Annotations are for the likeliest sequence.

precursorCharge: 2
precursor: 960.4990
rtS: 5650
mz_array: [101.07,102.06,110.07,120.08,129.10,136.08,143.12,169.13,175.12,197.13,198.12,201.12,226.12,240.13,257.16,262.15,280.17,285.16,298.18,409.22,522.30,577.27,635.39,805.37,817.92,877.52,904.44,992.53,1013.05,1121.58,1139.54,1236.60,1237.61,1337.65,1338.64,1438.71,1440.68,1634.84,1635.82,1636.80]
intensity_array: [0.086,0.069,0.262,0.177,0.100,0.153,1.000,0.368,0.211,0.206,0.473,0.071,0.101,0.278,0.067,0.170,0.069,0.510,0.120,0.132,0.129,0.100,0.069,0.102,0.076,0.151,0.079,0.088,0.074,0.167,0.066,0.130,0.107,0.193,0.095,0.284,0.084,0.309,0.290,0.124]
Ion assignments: y1 at 175.12; y2 at 262.15; y3 at 409.22; y4 at 522.30; y5 at 635.39; y13 at 1634.84; y13^2 at 817.92; b10-NH3 at 1139.54; immonium Q at 101.07; immonium E at 102.06; immonium F at 120.08
Call: VSVKIQEPC(cam)DEILFSR
Certainty: 90%
Not ruled out: n/a
Modified residues: carbamidomethylation on C9 | Elemental formula: C84H138N22O27S | Share of listed intensity explained: 20% | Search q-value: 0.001 | Species: Escherichia coli

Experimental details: The study's record names Escherichia coli and Homo sapiens. Sample conditions: strain: HEK-293; material: cells; method: Q Exactive, data-dependent HCD, unlabeled. The digesting enzyme was trypsin. The experiment used HCD for fragmentation.